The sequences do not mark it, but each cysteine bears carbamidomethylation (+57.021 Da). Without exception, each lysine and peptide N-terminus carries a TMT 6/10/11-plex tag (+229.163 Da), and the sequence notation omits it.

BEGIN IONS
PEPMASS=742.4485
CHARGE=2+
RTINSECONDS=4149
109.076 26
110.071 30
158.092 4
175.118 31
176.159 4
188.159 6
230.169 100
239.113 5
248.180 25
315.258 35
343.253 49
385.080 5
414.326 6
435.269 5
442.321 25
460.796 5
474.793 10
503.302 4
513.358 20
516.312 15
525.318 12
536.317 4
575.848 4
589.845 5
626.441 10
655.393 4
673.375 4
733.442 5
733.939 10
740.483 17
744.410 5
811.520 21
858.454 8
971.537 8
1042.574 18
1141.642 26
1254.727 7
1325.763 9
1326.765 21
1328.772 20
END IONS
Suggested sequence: IVALNAHTFLR, probability 99%
Modified residues: only the fixed ones | Chemical formula: C66[13C]4H115N18[15N]O16 | Monoisotopic mass: 1482.8874 Da | Precursor mass error: -3.3 ppm | Bonds covered: 9 of 10
Ion assignments:
m/z 230.169: intact tag
m/z 343.253: b1
m/z 315.258: a1
m/z 175.118: y1
m/z 110.071: Imm-H
m/z 1141.642: y10
m/z 442.321: b2
m/z 811.520: b6
m/z 513.358: b3
m/z 1042.574: y9
m/z 740.483: b5
m/z 516.312: b8-18(2+)
m/z 525.318: b8(2+)
m/z 733.939: prec-17(2+)
m/z 626.441: b4
m/z 474.793: b7(2+)
m/z 858.454: y7
m/z 971.537: y8
m/z 414.326: a2
m/z 744.410: y6
m/z 435.269: y3
m/z 239.113: internal HT
m/z 589.845: b9-18(2+)
m/z 733.442: prec-18(2+)
m/z 158.092: y1-17
m/z 536.317: y4
m/z 655.393: b10(2+)
m/z 673.375: y5

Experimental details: The sample was taken from Mus musculus. Streptavidin pull-down of p110δ-AviTag or control from lysates; in-gel trypsin digestion; TMT10plex labelling; high-pH reversed-phase fractionation; nLC-MS/MS on Q Exactive Plus with HCD. Experimental condition: material: CD4+ T cell blasts; extract: streptavidin affinity purification; mixed: p110δ-AviTag vs control pull-down, unstimulated vs TCR-stimulated. The peptides result from digestion with trypsin. MS2 spectra: HCD, acquired on Q Exactive Plus.